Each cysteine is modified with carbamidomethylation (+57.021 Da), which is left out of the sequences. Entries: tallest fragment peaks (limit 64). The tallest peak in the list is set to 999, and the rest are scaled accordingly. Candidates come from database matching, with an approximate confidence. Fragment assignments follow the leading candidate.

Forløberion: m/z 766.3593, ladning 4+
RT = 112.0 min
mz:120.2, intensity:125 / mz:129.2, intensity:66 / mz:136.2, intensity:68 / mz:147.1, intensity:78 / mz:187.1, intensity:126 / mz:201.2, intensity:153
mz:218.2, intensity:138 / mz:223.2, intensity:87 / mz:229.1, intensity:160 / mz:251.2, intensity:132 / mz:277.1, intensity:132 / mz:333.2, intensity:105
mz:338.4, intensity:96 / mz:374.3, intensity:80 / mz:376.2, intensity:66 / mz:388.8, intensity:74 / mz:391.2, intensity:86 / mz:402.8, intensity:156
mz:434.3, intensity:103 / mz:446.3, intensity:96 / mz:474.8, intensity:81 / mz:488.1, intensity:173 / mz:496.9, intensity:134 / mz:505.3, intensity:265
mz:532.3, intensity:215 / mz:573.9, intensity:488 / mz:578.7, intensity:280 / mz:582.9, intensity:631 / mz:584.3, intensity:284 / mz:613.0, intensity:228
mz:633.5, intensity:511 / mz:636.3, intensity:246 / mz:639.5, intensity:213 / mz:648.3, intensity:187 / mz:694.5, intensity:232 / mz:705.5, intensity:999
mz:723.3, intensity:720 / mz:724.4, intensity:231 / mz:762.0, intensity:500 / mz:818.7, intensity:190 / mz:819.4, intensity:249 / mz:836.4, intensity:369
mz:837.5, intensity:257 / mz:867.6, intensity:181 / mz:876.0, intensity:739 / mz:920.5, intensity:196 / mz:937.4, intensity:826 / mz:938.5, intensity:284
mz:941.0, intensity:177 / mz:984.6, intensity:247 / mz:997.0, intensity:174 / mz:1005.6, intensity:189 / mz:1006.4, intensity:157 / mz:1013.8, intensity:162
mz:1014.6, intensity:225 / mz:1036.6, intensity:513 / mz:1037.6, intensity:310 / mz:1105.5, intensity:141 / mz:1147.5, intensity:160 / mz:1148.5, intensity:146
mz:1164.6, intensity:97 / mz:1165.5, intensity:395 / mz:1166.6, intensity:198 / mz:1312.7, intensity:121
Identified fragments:
| m/z | ion |
|---|---|
| 147.1 | y1 +K |
| 218.2 | y2 +A |
| 333.2 | y3 +D |
| 434.3 | y4 +T |
| 505.3 | y5 +A |
| 636.3 | y6 +M |
| 723.3 | y7 +S |
| 836.4 | y8 +L |
| 937.4 | y9 +T |
| 1036.6 | y10 +V |
| 1165.5 | y11 +E |
| 1312.7 | y12 +F |
| 251.2 | b2 +HI |
| 338.4 | b6^2+ |
| 402.8 | b7^2+ +E |
| 446.3 | b8^2+ +S |
| 496.9 | b9^2+ +T |
| 532.3 | b10^2+ +A |
| 1164.6 | b11 +T |
| 582.9 | b11^2+ |
| 648.3 | b12^2+ +M |
| 705.5 | b13^2+ +N |
| 876.0 | b16^2+ +LNN |
| 633.5 | b17^3+ +F |
| 1013.8 | b18^2+ +E |
| 129.2 | y1-H2O |
| 223.2 | a2 |
| 1105.5 | b20-NH3^2+ or b20-H2O^2+ |
| 1147.5 | y11-H2O or b11-NH3 |
| 120.2 | immonium F |
| 724.4 | y7 isotope |
| 837.5 | y8 isotope |
| 938.5 | y9 isotope |
| 1037.6 | y10 isotope |
| 1166.6 | y11 isotope |
Rank 1: HIEGTHESTATMNLNNFEVTLSMATDAK
Conf.: very high, 99%
Chemical formula: C128H204N36O47S2
Theoretical neutral mass: 3061.4121 Da
Mass error: -1.3 ppm
Cleavages seen: 21 of 27
From protein: Apolipoprotein Bb, tandem duplicate 1 isoform X1 (apobb.1, A0A8M2B7H0)
Location: 3062-3089
Taxon: Danio rerio
Measured neutral mass: 3061.408 Da
Order not shown by the fragments: H1-I2, E3-H6, L14-N16

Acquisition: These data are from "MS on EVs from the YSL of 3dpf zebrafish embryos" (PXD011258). The sample is from Danio rerio. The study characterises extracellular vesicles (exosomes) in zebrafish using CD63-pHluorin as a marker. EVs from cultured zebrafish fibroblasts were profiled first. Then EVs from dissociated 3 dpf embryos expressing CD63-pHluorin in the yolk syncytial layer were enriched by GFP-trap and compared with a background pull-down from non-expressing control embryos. Sample details: material: extracellular vesicles. The protease used was trypsin. Data were collected with HCD fragmentation on LTQ Orbitrap. Fragment masses are of low resolution, good to about 0.5 m/z.